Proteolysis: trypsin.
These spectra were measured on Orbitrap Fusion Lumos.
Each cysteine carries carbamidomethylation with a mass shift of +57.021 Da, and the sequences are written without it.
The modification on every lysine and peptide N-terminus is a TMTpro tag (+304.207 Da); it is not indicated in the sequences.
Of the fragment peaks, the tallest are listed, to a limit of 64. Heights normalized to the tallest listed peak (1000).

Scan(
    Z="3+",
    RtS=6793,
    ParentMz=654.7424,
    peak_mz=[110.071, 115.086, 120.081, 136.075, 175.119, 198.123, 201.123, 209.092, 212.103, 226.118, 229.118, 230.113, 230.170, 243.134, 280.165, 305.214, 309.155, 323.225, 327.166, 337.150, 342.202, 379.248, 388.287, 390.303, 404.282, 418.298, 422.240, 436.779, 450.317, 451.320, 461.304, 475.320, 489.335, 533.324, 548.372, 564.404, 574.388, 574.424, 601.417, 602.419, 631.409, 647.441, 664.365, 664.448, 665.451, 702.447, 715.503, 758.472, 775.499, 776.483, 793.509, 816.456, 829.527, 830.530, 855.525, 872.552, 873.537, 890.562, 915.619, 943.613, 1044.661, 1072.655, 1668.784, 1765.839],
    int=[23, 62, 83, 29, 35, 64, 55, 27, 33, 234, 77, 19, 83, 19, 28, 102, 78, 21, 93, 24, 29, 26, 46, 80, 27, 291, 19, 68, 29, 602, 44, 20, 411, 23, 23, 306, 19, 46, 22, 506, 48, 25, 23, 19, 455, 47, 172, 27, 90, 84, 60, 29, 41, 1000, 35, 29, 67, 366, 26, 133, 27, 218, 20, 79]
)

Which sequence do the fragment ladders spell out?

The neutral mass calculated from the precursor m/z 654.7424 and charge 3+ is 1961.205 Da.

y series | from C-terminus | start H2O + H+ (19.018):
y1 451.320: +432.302 = K(+304.21)
y2 564.404: +113.084 = L/I
y3 665.451: +101.047 = T
y4 793.509: +128.058 = Q
y5 890.562: +97.053 = P
From the last y ion to the intact peptide (MH+): 1071.65 = an open gap

The b ladder begins at 1.007 (a proton) and is read from the N-terminus:
b1 418.298: +417.291 = L/I with the terminal +304.21
b2 489.335: +71.037 = A
b3 602.419: +113.084 = L/I
b4 715.503: +113.084 = L/I
b5 830.530: +115.027 = D
b6 943.613: +113.083 = L/I
b7 1072.655: +129.042 = E

The sequence assigned to this spectrum is IAILDIEPQTLK, and its computed mass is 1961.206 Da. These steps cannot tell L from I.

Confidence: 99%
Peak annotations: {"internal PQ-CO": 198.123, "internal LD-CO": 201.123, "internal QT-H2O": 212.103, "internal PQ": 226.118, "internal LD": 229.118, "internal QT": 230.113, "internal IE": 243.134, "cleaved tag": 305.214, "internal PQT-H2O": 309.155, "internal PQT": 327.166, "internal ILD": 342.202, "a1+": 390.303, "b1+": 418.298, "y5-H2O++": 436.779, "y1+": 451.320, "b2+": 489.335, "y2+": 564.404, "a3+": 574.424, "b3+": 602.419, "y3-H2O+": 647.441, "y3+": 665.451, "b4+": 715.503, "y4-H2O+": 775.499, "y4-NH3+": 776.483, "y4+": 793.509, "b5+": 830.530, "y5-H2O+": 872.552, "y5-NH3+": 873.537, "y5+": 890.562, "a6+": 915.619, "b6+": 943.613, "a7+": 1044.661, "b7+": 1072.655}